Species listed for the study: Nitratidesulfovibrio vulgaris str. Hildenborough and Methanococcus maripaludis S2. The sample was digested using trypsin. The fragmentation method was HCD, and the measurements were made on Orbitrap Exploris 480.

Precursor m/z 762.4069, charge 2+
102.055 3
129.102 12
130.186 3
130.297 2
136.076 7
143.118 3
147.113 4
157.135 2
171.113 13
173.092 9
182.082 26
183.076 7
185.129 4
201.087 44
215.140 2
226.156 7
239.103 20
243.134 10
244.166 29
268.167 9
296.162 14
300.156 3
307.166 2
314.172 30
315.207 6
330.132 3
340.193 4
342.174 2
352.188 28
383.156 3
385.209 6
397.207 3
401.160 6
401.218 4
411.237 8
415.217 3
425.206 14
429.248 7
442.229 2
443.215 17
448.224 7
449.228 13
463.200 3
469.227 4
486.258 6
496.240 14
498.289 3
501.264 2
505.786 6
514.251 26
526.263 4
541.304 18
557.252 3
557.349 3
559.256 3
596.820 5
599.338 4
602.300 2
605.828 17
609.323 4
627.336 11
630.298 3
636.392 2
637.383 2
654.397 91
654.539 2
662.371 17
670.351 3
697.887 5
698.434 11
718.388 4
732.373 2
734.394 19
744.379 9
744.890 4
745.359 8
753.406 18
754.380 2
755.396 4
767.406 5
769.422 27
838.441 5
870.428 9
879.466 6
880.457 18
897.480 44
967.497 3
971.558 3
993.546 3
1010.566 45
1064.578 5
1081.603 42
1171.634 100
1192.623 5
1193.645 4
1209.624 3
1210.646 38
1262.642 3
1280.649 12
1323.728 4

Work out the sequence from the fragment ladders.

With a charge of 2+, the precursor at m/z 762.4069 amounts to 1522.799 Da as a neutral molecule.

We read the y series from the C-terminus, starting from water plus a proton (19.018):
y1 147.113: +128.095 = K
y2 244.166: +97.053 = P
y3 315.207: +71.041 = A
y4 429.248: +114.041 = N
y6 654.397: +225.149 = a gap that may be K + P (this step gives no order)
y7 769.422: +115.025 = D
y8 897.480: +128.058 = Q
y9 1010.566: +113.086 = L/I
y10 1081.603: +71.037 = A
y11 1210.646: +129.043 = E
y12 1323.728: +113.082 = L/I
Gap between the last y ion and the whole peptide (MH+): 200.08 = a gap that may be A + E, or C + P (this step gives no order)

The b ions, taken from the N-terminus, build up from a proton (1.007):
b2 201.087: +200.080 = a gap that may be A + E, or C + P (this step gives no order)
b3 314.172: +113.085 = L/I
b4 443.215: +129.043 = E
b5 514.251: +71.036 = A
b6 627.336: +113.085 = L/I
b7 755.396: +128.060 = Q
b8 870.428: +115.032 = D
b(n) 1209.624: +339.196 = a gap, left open
b(n) 1280.649: +71.025 = A
From the last b ion to the whole peptide (MH+ - H2O): 225.15 = a gap that may be K + P (this step gives no order)

Reading, N- to C-terminus: <200.080>LEALQD<225.149>NAPK (unresolved stretches are given as masses). L stands for leucine or isoleucine, which have the same mass.

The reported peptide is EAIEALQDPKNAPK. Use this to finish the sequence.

200.080 = EA (calculated 200.080)
225.149 = PK (calculated 225.148)
The whole peptide comes to 1522.799 Da, against 1522.799 measured.

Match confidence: very high, 99%
Marked peaks: {"a1": 102.055, "y1-H2O": 129.102, "y1": 147.113, "AI-CO internal": 157.135, "a2": 173.092, "b2-H2O": 183.076, "AI internal": 185.129, "b2": 201.087, "IE-CO internal": 215.140, "y2-H2O": 226.156, "IE internal": 243.134, "y2": 244.166, "b3-H2O": 296.162, "b3": 314.172, "y3": 315.207, "AIEA internal": 385.209, "y4-H2O": 411.237, "a4": 415.217, "b4-H2O": 425.206, "y4": 429.248, "EALQ internal": 442.229, "b4": 443.215, "a5": 486.258, "b5-H2O": 496.240, "y9++": 505.786, "b5": 514.251, "y10++": 541.304, "y11-H2O++": 596.820, "a6": 599.338, "y11++": 605.828, "b6-H2O": 609.323, "b6": 627.336, "y6": 654.397, "y12++": 662.371, "y13++": 697.887, "p-H2O++": 753.406, "b7": 755.396, "y7": 769.422, "b8": 870.428, "y8-H2O": 879.466, "y8-NH3": 880.457, "y8": 897.480, "y9-NH3": 993.546, "y9": 1010.566, "y10-NH3": 1064.578, "y10": 1081.603, "y11-H2O": 1192.623, "b11": 1209.624, "y11": 1210.646, "b12-H2O": 1262.642, "b12": 1280.649, "y12": 1323.728}